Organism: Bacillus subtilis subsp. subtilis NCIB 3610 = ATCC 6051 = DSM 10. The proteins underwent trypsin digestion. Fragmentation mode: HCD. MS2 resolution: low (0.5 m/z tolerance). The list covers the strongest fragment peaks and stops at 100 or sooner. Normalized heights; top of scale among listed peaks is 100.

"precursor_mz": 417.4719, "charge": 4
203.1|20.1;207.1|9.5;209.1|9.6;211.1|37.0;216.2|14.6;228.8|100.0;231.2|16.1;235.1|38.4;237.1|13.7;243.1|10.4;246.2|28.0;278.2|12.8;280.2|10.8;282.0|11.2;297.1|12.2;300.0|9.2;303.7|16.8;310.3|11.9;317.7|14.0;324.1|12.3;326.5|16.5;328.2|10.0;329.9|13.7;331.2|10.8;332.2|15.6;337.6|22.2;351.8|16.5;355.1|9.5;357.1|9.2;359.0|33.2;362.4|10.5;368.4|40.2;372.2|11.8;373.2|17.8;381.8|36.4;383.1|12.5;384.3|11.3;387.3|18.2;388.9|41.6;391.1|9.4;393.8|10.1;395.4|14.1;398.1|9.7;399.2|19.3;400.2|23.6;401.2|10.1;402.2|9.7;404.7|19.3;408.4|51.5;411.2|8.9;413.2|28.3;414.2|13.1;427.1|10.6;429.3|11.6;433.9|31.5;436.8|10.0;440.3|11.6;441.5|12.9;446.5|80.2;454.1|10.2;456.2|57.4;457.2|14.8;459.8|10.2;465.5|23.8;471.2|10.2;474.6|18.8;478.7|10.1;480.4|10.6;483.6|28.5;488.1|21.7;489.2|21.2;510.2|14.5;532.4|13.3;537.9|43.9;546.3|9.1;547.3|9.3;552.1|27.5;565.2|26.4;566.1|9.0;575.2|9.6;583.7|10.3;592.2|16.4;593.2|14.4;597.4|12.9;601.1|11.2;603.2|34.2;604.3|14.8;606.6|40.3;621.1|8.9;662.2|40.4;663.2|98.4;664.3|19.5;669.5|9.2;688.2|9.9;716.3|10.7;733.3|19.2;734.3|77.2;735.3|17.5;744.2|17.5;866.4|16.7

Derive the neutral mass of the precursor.
First m/z − 1.00728, then × 4: 1665.858 Da.

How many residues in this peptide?
Peptide length = 15 residues.

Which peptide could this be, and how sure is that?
{"DSKPHHVSADHPLVK": 0.99}

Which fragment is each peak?
203.1 -> b2; 228.8 -> y4²⁺; 246.2 -> y2; 331.2 -> b3; 359.0 -> y3 or b10³⁺; 368.4 -> y10³⁺; 433.9 -> y8²⁺; 446.5 -> y12³⁺; 456.2 -> y4; 457.2 -> y4 iso1; 480.4 -> b9²⁺; 537.9 -> b10²⁺; 565.2 -> b5; 566.1 -> b5 iso1; 606.6 -> b11²⁺; 866.4 -> y8

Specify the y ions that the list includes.
y2, y4, y8, y10 and y12.